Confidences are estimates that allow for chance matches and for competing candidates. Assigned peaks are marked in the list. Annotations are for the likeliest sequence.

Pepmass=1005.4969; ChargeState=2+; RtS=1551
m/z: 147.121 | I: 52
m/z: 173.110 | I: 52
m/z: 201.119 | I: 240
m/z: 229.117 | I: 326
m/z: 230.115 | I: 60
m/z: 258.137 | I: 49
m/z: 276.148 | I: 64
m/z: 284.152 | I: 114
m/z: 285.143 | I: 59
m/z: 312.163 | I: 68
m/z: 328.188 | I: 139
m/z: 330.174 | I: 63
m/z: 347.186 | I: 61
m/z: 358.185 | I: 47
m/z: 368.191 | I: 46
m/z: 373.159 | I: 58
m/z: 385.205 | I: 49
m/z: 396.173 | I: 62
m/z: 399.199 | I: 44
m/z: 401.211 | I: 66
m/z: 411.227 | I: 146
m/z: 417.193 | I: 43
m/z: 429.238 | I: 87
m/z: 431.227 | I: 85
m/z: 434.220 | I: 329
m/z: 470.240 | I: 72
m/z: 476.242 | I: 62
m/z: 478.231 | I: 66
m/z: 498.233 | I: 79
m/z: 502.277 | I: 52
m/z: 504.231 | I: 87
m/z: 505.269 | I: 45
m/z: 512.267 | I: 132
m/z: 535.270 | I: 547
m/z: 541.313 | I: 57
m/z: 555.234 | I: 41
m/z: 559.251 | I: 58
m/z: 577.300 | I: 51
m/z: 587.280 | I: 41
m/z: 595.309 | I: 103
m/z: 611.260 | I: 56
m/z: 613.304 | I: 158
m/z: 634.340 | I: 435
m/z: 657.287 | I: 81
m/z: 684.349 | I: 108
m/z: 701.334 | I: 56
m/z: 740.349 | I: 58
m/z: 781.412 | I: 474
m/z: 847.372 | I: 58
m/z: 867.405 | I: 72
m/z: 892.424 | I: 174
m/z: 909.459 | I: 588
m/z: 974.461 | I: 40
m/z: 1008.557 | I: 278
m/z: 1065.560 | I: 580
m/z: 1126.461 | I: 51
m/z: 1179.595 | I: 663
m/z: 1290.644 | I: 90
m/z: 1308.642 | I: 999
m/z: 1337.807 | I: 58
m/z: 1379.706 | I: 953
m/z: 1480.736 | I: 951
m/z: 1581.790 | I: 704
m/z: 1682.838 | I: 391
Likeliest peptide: unidentified
Measured neutral mass: 2008.979 Da

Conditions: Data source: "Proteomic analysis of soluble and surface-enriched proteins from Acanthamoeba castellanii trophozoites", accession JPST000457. Recorded for this sample: organism: Acanthamoeba castellanii; material: trophozoite cells; method: SDS-PAGE gel bands, nanoESI LC-MS/MS. For digestion, trypsin was used.